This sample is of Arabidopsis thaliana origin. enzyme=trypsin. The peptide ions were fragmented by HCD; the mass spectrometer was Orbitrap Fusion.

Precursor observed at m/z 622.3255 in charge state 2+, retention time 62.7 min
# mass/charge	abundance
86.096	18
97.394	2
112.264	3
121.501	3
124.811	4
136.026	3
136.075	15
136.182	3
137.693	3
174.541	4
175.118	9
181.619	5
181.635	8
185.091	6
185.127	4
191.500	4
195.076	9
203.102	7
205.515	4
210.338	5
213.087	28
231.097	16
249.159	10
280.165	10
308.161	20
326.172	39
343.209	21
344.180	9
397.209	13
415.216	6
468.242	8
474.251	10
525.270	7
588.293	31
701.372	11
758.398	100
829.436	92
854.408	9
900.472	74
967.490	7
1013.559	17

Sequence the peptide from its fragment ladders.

Charge 2+ and m/z 622.3255 put the neutral mass of the precursor at 1242.636 Da.

y series, reading in from the C-terminus, initial value water plus a proton (19.018):
y1 175.118: +156.100 = R
y3 343.209: +168.091 = a gap consistent with A + P
y4 474.251: +131.042 = M
y5 588.293: +114.042 = N
y6 701.372: +113.079 = L/I
y7 758.398: +57.026 = G
y8 829.436: +71.038 = A
y9 900.472: +71.036 = A
y10 1013.559: +113.087 = L/I
What is left from the last y ion to MH+: 230.08 = a gap consistent with E + T

b ladder (N-terminus first), start = proton (1.007):
b2 231.097: +230.090 = a gap consistent with E + T, or M + V
b3 344.180: +113.083 = L/I
b4 415.216: +71.036 = A

These singly charged ions give only part of the sequence: [230.090 Da]LAAGLNM[168.091 Da]R. I and L are not distinguished.

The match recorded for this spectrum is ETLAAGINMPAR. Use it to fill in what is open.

- ET: calculated 230.090, observed 230.090
- PA: calculated 168.090, observed 168.091
Calculated mass 1242.639 Da; observed 1242.636 Da.

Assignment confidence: very high, 99%
Assignments:
86.10: imm. L/I
175.12: y1
185.13: internal LA
203.10: a2
213.09: b2-H2O
231.10: b2
326.17: b3-H2O
343.21: y3
344.18: b3
397.21: b4-H2O
415.22: b4
468.24: b5-H2O
474.25: y4
525.27: b6-H2O
588.29: y5
701.37: y6
758.40: y7
829.44: y8
900.47: y9
1013.56: y10